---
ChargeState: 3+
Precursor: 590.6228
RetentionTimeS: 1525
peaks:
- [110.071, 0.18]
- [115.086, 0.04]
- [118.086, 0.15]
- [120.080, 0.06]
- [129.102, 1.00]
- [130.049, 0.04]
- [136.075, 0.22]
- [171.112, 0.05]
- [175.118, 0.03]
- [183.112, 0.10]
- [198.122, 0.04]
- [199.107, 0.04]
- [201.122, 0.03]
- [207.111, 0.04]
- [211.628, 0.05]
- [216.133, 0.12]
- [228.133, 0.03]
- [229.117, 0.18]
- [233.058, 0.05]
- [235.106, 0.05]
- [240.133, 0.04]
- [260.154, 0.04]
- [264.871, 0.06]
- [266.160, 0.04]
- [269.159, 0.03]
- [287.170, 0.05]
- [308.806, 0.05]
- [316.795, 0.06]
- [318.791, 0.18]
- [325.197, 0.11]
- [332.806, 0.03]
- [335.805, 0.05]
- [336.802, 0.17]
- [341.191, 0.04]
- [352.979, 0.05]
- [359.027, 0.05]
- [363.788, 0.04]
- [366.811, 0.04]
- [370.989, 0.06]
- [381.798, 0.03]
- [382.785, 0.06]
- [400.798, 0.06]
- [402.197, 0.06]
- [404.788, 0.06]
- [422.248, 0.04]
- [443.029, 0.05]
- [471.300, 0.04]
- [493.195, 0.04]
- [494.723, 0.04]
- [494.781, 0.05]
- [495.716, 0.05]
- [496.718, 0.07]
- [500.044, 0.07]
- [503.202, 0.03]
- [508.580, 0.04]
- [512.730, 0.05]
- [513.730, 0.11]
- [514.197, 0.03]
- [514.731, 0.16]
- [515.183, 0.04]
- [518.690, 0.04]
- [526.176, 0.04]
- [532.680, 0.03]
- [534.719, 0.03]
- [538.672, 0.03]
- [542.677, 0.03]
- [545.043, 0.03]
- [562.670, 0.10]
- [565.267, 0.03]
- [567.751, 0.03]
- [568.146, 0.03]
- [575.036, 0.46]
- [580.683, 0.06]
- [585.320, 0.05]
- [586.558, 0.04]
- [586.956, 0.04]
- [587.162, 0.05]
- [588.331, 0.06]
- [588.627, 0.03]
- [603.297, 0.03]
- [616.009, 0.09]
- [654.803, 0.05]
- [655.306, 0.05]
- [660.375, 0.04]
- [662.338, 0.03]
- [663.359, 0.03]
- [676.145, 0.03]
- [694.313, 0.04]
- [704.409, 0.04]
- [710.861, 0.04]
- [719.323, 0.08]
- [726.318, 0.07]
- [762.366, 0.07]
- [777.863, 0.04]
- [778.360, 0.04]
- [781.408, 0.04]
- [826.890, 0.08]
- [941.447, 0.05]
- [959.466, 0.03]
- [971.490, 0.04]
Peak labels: 118.086 [y1], 603.297 [y10++], 777.863 [y13++], 216.133 [b2], 287.170 [b3], 402.197 [b4], 710.861 [b12++], 762.366 [b13++], 826.890 [b14++], 229.117 [y2-H2O], 198.122 [b2-H2O], 199.107 [b2-NH3], 269.159 [b3-H2O], 941.447 [b8-H2O], 110.071 [imm. H], 136.075 [imm. Y], 778.360 [y13++ 13C]
Proposed peptide: SKADYEKHKVYACEV
How sure: 0.99
Mods: none
Calculated mass: 1768.8454 Da
Error: +0.6 ppm
Observed mass: 1768.847 Da
Order taken from the database: S1-K2, E6-A12

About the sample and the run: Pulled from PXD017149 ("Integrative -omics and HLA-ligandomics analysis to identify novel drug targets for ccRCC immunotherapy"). Organism: Homo sapiens. Sample details: material: tumor tissue; clinical group: clear cell renal cell carcinoma; extract: HLA class II peptides (Tü39 and L243 immunoprecipitation). These peptides were analyzed without prior protease digestion. Data were collected with HCD fragmentation on LTQ Orbitrap.